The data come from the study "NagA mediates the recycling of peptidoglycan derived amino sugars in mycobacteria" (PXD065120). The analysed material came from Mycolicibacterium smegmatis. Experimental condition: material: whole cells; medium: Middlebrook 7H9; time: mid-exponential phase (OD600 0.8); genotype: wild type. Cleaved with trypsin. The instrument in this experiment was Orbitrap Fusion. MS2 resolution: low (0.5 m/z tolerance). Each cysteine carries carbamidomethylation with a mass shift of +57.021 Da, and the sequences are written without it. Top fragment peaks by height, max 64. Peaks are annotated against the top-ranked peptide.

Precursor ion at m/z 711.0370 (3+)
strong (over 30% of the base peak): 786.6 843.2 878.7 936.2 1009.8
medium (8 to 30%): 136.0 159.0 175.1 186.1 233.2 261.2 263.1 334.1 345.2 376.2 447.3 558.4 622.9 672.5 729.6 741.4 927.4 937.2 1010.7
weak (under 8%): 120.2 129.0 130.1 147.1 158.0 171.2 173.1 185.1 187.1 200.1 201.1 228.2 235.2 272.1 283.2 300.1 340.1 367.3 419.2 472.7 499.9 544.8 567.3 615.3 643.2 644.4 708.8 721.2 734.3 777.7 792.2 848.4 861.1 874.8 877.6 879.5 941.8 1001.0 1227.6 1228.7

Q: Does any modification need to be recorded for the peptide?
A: Negative.

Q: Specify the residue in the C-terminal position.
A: Arginine (R)

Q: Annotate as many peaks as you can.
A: 175.1 y1+ | 345.2 y3+ | 173.1 y3++ | 741.4 y7+ | 558.4 y10++ | 622.9 y11++ | 672.5 y12++ | 729.6 y13++ | 786.6 y14++ | 843.2 y15++ | 878.7 y16++ | 936.2 y17++ | 1009.8 y18++ | 261.2 b2+ | 376.2 b3+ | 447.3 b4+ | 1227.6 y11-NH3+ | 499.9 b9-H2O++ | 233.2 a2+ | 927.4 y17-NH3++ or y17-H2O++ | 120.2 immonium F | 1228.7 y11-NH3+ M+1

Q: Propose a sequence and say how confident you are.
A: IFDALNNVESMRPAIDAVR (confidence 99%)

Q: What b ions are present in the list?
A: b2, b3 and b4.

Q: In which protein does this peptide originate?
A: Pyruvate carboxylase (pca, I7FNQ9), residues 651 to 669; it is shared, with other genes numbering 1.

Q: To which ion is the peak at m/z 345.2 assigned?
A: At m/z 345.2: y3+, corresponding to the last 3 residues (AVR), charge 1+.